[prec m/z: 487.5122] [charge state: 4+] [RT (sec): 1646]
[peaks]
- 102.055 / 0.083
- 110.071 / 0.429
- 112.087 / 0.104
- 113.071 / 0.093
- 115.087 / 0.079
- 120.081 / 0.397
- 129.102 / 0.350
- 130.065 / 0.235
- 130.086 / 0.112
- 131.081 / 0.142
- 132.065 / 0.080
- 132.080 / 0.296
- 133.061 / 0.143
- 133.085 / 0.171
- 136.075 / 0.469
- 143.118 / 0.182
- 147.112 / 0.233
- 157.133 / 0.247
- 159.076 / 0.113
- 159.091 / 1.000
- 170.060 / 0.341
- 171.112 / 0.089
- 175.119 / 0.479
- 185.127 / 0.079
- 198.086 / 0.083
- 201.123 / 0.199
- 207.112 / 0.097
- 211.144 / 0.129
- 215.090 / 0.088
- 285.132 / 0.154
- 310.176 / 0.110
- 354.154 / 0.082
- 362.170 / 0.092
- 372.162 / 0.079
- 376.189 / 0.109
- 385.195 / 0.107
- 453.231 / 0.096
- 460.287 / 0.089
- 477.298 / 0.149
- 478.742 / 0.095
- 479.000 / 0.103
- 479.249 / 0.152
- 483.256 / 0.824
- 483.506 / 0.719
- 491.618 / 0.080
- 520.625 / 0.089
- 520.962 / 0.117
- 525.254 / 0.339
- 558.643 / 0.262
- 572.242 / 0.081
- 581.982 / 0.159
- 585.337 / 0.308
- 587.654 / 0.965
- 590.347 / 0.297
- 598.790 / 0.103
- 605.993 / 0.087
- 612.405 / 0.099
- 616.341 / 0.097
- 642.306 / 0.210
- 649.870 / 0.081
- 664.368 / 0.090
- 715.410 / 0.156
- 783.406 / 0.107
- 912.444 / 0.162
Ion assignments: 175.119: y1 +R | 585.337: y5 | 477.298: y8 2+ +LVR | 590.347: y10 2+ +PE | 491.618: y12 3+ +HR | 520.625: y13 3+ +S | 558.643: y14 3+ +N | 587.654: y15 3+ +S | 483.256: precursor-NH3 4+ | 102.055: imm E | 110.071: imm H | 112.087: imm R-NH3 | 159.091: imm W | 483.506: precursor-NH3 4+ iso1 | 520.962: y13 3+ iso1
Sequence: WSNSHRPELVRPALER
Chance of being right: 0.99
Molecular formula: C85H135N29O24; Mass error: -1.9 ppm; Cleavages seen: 8 of 15; Protein's organism: Homo sapiens; Measured neutral mass: 1946.020 Da

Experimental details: Organism: Homo sapiens. Sample conditions: run type: fraction series; strain: MHCC97H; material: cells; health: hepatocellular carcinoma; method: Q Exactive, data-dependent LC-MS/MS. Note that fragmentation was by HCD.